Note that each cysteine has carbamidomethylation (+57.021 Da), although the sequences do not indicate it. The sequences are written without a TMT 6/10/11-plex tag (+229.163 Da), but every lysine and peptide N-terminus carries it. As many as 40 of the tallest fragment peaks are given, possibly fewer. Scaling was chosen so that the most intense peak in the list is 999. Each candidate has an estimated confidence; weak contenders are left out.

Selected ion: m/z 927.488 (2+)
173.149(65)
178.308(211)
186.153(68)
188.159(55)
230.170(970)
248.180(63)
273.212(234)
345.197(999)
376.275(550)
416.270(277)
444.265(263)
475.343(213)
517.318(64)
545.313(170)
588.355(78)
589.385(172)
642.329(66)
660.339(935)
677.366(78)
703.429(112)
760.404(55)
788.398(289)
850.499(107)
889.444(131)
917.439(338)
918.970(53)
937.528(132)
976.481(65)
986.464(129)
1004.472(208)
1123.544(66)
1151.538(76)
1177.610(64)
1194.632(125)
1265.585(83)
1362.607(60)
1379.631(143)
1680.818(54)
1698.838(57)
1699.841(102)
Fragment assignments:
y(1) +K: 376.275
y(2) +V: 475.343
y(3) +N: 589.385
y(4) +N: 703.429
y(5) +F: 850.499
y(6) +S: 937.528
y(8) +QE: 1194.632
b(1) +D: 345.197
b(2) +V: 444.265
b(3) +T: 545.313
b(4) +D: 660.339
b(5) +Q: 788.398
b(6) +E: 917.439
b(7) +S: 1004.472
b(8) +F: 1151.538
b(9) +N: 1265.585
b(10) +N: 1379.631
y(8)-NH3: 1177.610
b(4)-H2O: 642.329
b(7)-H2O: 986.464
b(10)-NH3: 1362.607
a(2): 416.270
a(3): 517.318
a(5): 760.404
a(6): 889.444
a(7): 976.481
a(8): 1123.544
precursor-NH3 2+: 918.970
whole tag: 230.170
Potential peptides:
1. DVTDQESFNNVK - very high, 99%
Chemical formula: C74[13C]8H130N18[15N]2O28; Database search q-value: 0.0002; Protein match: Ras-related protein Rab-1A (Rab1a, P62821); Taxon: Mus musculus; Precursor neutral mass: 1852.961 Da; Termini: one end was not made by the enzyme; Order not shown by the fragments: none

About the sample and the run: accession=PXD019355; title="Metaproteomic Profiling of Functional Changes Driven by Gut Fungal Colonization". Organism: Mus musculus. Proteins were proteolysed with trypsin. Note that the data were acquired on Orbitrap Fusion Lumos with HCD fragmentation.